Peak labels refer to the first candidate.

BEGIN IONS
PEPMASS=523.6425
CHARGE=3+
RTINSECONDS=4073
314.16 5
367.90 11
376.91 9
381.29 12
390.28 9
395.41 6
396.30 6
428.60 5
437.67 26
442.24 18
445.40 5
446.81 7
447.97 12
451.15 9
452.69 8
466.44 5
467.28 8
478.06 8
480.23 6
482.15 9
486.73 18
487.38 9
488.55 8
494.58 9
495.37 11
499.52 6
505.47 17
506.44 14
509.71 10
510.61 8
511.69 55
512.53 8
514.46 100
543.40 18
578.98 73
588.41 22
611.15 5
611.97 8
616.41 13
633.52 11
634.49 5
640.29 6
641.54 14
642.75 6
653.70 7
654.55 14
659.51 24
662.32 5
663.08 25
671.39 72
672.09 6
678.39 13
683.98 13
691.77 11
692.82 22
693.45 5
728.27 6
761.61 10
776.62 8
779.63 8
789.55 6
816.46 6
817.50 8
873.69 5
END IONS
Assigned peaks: 487.38 -> y4, 588.41 -> y5, 659.51 -> y6, 873.69 -> y8, 486.73 -> y9²⁺, 543.40 -> y10²⁺, 578.98 -> y11²⁺, 671.39 -> y13²⁺, 467.28 -> b5-NH3, 654.55 -> b13-H2O²⁺
Candidate sequences:
1) QVGQAIVTIATSRPK (confidence 99%)
Modifications: none | Chemical formula: C68H121N21O21 | Monoisotopic mass: 1567.9046 Da | Error: +0.7 ppm | Matched intensity: 29% | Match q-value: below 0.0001 | Protein match: UPF0340 protein NWMN_2018 (NWMN_2018, A6QIV8) | Residues: 150-164 | Taxon: Staphylococcus aureus | Observed mass: 1567.906 Da | Stretches of unproven order: Q1-V2, G3-Q4, T8-I9, S12-K15

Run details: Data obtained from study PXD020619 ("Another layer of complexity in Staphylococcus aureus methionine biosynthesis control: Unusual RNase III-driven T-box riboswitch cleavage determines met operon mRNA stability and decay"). Sampled organism(s): Staphylococcus aureus subsp. aureus str. Newman. Peptides were produced with trypsin as the protease. Fragmentation technique: CID. The fragment scans are low resolution (about ±0.5 m/z).